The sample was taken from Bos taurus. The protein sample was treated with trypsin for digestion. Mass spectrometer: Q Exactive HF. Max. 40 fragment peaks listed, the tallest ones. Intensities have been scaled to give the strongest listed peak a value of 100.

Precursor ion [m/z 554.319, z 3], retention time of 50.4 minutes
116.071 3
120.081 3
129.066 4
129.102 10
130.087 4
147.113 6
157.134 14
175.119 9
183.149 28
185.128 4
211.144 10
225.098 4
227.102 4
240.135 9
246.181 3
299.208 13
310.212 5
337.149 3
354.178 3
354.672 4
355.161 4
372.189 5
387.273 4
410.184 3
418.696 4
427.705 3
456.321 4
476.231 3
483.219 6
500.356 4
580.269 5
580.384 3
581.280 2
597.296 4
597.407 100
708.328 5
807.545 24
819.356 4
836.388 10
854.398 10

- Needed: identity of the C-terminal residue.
  R, that is, arginine.

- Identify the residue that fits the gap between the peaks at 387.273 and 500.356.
  Here the gap is 113.083, a match for leucine or isoleucine (L/I) with its residue mass of 113.084.

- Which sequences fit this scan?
  EKNPEQQPIPLVLR
Match probability: 99%

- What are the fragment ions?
  175.119 y_1, 183.149 int(PI-CO), 211.144 int(PI), 227.102 int(PE), 240.135 b_2-H2O, 299.208 y_5 2+, 310.212 int(PLV), 354.178 b_3-H2O, 354.672 b_6-H2O 2+, 355.161 b_3-NH3, 372.189 b_3, 387.273 y_3, 418.696 b_7-H2O 2+, 427.705 b_7 2+, 476.231 b_8 2+, 483.219 int(PEQQ), 500.356 y_4, 580.269 b_5-H2O, 580.384 y_5-NH3, 597.407 y_5, 708.328 b_6-H2O, 807.545 y_7, 836.388 b_7-H2O, 854.398 b_7

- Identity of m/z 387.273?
  m/z 387.273 is identified as y_3, representing the last 3 residues (VLR), charge 1+.

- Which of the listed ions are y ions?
  y1, y3, y4, y5 and y7.